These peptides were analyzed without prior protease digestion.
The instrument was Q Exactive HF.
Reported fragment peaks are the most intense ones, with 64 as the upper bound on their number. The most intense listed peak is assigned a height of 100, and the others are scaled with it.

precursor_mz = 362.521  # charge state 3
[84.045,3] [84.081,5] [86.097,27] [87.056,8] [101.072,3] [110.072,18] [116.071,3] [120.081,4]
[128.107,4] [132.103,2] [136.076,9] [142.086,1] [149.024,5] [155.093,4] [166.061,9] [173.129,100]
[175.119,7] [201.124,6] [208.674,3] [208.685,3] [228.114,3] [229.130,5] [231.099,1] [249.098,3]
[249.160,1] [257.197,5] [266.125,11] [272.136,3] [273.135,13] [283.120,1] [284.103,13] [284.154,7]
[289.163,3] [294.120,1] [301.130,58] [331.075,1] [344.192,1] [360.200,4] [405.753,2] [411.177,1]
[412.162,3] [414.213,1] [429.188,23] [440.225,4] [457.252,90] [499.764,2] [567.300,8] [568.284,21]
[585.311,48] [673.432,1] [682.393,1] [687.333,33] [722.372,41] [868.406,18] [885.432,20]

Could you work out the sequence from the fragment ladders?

Neutral mass 1084.541 Da (precursor m/z 362.521, 3+).

y series, read from the C-terminus, beginning at water plus a proton (19.018):
y1 175.119: +156.101 = R
y2 289.163: +114.044 = N
y3 360.200: +71.037 = A
y4 457.252: +97.052 = P
y5 585.311: +128.059 = Q
y6 722.372: +137.061 = H
y7 885.432: +163.060 = Y
From the final y ion to the full peptide (MH+): 200.12 = a gap, perhaps L/I + S, or T + V

Together the steps give [200.12]YHQPANR, with each open stretch written as its mass.

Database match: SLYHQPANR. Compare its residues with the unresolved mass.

200.12: SL, 200.116 by calculation
Calculated mass 1084.541 Da; observed 1084.541 Da.

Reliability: very high, 99%
What each peak is: 84.045 [immonium Q-NH3] | 86.097 [immonium L/I] | 87.056 [immonium N] | 101.072 [immonium Q] | 110.072 [immonium H] | 136.076 [immonium Y] | 173.129 [a2] | 175.119 [y1] | 201.124 [b2] | 229.130 [y4^2+] | 266.125 [int(HQ)] | 272.136 [y2-NH3] | 273.135 [int(YH-CO)] | 289.163 [y2] | 301.130 [int(YH)] | 360.200 [y3] | 414.213 [int(LYH)] | 429.188 [int(YHQ)] | 440.225 [y4-NH3] | 457.252 [y4] | 499.764 [y8^2+] | 568.284 [y5-NH3] | 585.311 [y5] | 722.372 [y6] | 868.406 [y7-NH3] | 885.432 [y7]